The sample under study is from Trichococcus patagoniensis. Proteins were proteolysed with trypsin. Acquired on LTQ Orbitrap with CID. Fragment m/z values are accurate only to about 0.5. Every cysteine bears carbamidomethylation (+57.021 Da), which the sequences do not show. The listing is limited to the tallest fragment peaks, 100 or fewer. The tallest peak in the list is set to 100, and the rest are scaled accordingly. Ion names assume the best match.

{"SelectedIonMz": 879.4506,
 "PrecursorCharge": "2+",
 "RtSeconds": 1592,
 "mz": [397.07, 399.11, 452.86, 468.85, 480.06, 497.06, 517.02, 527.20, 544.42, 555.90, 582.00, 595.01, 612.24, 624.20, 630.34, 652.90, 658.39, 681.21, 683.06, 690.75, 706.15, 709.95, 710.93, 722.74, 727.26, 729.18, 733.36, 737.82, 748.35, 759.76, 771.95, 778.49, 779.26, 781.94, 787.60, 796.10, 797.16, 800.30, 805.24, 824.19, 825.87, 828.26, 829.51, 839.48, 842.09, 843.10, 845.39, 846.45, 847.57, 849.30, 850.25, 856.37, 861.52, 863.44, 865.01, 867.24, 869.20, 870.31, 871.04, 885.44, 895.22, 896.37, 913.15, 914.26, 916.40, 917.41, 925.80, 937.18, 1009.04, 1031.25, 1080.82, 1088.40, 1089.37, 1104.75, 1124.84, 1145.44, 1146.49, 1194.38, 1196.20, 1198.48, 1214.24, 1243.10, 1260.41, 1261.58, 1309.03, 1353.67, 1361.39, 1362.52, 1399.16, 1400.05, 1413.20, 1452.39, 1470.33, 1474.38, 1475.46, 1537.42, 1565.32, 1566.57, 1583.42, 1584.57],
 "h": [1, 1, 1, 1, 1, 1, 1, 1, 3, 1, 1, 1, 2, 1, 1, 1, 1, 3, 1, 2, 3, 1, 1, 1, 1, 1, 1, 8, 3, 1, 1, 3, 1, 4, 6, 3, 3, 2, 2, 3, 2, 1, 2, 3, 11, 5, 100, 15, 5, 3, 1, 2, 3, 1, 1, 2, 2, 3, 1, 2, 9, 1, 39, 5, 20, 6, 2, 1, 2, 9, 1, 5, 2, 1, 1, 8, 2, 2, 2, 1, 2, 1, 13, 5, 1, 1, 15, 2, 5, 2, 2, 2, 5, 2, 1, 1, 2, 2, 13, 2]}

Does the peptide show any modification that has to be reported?
The answer is yes: formylation on S6 and oxidation on M13.

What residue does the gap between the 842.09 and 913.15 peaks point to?
Gap of 71.06 observed, consistent with residue mass 71.04 for alanine (A).

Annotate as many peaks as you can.
681.21: y14^2; 737.82: y15^2; 748.35: y7; 824.19: b9-18; 842.09: b9; 843.10: b9+i; 845.39: y8; 846.45: y8+i; 870.31: prec-18^2; 895.22: b10-18; 896.37: b10-18+i; 913.15: b10; 914.26: b10+i; 916.40: y9; 917.41: y9+i; 1031.25: y10; 1088.40: y11; 1089.37: y11+i; 1145.44: y12; 1146.49: y12+i; 1260.41: y13; 1261.58: y13+i; 1361.39: y14; 1362.52: y14+i; 1452.39: b16-18; 1470.33: b16; 1474.38: y15; 1475.46: y15+i; 1566.57: b17-17; 1583.42: b17; 1584.57: b17+i

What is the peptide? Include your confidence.
1) IAVLTS[Formyl]GGDAPGM[Oxidation]NAAIR: 90%

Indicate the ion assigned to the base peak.
m/z 845.39 is assigned as y8, that is, the last 8 residues (PGMNAAIR), charge 1+.

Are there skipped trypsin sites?
Zero missed sites.

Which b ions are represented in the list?
b9, b10, b16 and b17.

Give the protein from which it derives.
ATP-dependent 6-phosphofructokinase (pfkA, A0A2T5ILH8), residues 4 to 21.